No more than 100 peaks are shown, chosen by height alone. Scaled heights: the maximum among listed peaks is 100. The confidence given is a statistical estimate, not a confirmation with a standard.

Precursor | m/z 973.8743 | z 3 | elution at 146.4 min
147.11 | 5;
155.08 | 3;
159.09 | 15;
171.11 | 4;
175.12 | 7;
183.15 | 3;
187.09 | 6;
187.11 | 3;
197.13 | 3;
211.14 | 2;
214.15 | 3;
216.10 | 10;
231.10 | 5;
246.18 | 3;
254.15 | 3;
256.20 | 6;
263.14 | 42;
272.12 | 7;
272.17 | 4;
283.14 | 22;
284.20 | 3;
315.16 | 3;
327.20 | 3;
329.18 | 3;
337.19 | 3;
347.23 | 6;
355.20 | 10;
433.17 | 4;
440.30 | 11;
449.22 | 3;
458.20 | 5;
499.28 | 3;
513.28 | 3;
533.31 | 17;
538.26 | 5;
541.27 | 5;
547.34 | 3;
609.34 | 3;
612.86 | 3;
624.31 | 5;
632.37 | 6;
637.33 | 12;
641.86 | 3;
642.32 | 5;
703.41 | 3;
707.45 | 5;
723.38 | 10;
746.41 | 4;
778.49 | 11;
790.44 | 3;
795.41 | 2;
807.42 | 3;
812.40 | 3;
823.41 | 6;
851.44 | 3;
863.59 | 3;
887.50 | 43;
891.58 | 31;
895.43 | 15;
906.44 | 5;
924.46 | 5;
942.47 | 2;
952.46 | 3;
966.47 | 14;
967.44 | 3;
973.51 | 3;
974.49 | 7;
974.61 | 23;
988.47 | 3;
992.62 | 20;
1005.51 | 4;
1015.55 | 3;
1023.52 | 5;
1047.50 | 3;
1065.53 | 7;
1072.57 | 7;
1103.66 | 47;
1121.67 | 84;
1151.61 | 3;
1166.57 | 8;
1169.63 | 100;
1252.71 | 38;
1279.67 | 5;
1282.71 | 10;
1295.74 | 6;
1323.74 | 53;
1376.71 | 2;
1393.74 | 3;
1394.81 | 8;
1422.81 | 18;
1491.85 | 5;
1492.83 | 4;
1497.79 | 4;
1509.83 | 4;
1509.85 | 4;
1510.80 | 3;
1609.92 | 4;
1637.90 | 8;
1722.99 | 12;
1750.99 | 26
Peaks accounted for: y1 147.11, int(PG) 155.08, imm W 159.09, b1 171.11, int(LP-CO) 183.15, int(VS) 187.11, int(LP) 211.14, int(SQ) 216.10, int(TE) 231.10, y2 246.18, a2 256.20, int(PGQ) 283.14, b2 284.20, int(VSQ) 315.16, int(SQL) 329.18, y3 347.23, int(PSAV) 355.20, int(TEMA) 433.17, b3 440.30, y4 533.31, int(PGQPSA) 538.26, int(PSAVW) 541.27, y5 632.37, y12²⁺ 641.86, int(PSAVWT) 642.32, y6 703.41, b6 707.45, b14-H2O²⁺ 746.41, b7 778.49, y7 790.44, y8 887.50, b8 891.58, b9 992.62, y9 1015.55, y10 1072.57, b10-H2O 1103.66, b10 1121.67, y11-H2O 1151.61, y11 1169.63, b11 1252.71, y12 1282.71, a12 1295.74, b12 1323.74, y13-NH3 1393.74, a13 1394.81, b13 1422.81, b14-NH3 1492.83, y14 1497.79, b14 1509.85, b15 1637.90, a16 1722.99, b16 1750.99
ID: [Carbamidomethyl]-ILRPGLAITEMAVSQLPGQPSAVWTVK
Confidence in the match: fairly high, 85%
Mods: carbamidomethylation on the N-terminus
Formula: C132H219N35O37S
Calculated mass: 2918.6052 Da
Share of listed intensity explained: 72%
Cleavages seen: 24 of 26
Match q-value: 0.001
Neutral mass: 2918.601 Da

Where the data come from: Origin (species): Arabidopsis thaliana. The digest was prepared with trypsin. Fragmentation by HCD.